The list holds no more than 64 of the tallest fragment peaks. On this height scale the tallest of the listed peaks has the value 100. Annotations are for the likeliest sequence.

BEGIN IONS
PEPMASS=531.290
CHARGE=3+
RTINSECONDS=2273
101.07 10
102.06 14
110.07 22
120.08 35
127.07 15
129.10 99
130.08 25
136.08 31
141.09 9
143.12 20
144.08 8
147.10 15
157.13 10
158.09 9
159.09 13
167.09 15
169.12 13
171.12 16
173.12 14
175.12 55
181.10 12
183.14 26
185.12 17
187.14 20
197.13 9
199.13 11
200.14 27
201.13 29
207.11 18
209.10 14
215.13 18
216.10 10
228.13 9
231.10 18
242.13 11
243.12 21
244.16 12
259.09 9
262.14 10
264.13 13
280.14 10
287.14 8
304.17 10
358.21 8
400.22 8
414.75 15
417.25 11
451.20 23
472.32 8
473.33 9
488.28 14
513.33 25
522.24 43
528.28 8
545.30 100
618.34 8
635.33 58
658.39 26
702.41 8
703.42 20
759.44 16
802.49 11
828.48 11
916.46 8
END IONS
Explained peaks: 175.12 -> y1 +R, 417.25 -> y3 +LE, 488.28 -> y4 +A, 545.30 -> y5 +G, 658.39 -> y6 +L, 759.44 -> y7 +T, 451.20 -> b4, 522.24 -> b5 +A, 635.33 -> b6 +L, 158.09 -> y1-NH3, 287.14 -> y2-NH3, 400.22 -> y3-NH3, 528.28 -> y5-NH3, 916.46 -> b9-H2O, 144.08 -> a1, 280.14 -> internal AAH, 102.06 -> imm E, 110.07 -> imm H
Proposed peptides: {"(cam)-NAAHALPTTLGALER": "uncertain", "NAAH(cam)ALPTTLGALER": "outside chance"}
The peaks do not settle the modification site.

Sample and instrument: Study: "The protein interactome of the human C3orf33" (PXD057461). The sample was taken from Homo sapiens. The sample: strain: U2OS; material: cells; genotype: stable expression of 3xFlag-tagged C3orf33; treatment: anti-Flag affinity purification; medium: DMEM high glucose with 10% FBS; extract: anti-Flag bead eluate (3xFlag peptide competition). Digestion protease: trypsin. Run on Q Exactive.